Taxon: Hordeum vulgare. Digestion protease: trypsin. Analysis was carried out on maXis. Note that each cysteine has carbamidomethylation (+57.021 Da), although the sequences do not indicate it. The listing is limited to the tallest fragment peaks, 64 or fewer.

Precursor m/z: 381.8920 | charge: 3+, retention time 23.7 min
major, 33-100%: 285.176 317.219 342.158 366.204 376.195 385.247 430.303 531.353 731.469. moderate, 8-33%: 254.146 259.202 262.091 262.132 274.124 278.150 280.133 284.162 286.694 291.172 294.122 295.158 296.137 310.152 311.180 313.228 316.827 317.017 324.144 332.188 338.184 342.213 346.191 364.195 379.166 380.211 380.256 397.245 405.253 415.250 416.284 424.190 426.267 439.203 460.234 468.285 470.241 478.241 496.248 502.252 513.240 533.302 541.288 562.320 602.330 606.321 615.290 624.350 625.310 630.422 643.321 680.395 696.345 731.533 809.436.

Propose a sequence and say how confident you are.
  AFGHTVTIAVK	99%

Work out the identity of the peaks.
317.219  y3
430.303  y4
531.353  y5
630.422  y6
696.345  b7-H2O
731.469  y7
809.436  b8-H2O

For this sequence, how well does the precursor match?
Error +8.2 ppm vs. calculated m/z 381.8889.

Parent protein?
YTH domain-containing family protein (LOC123449490, F2DLQ7), residues 439 to 449.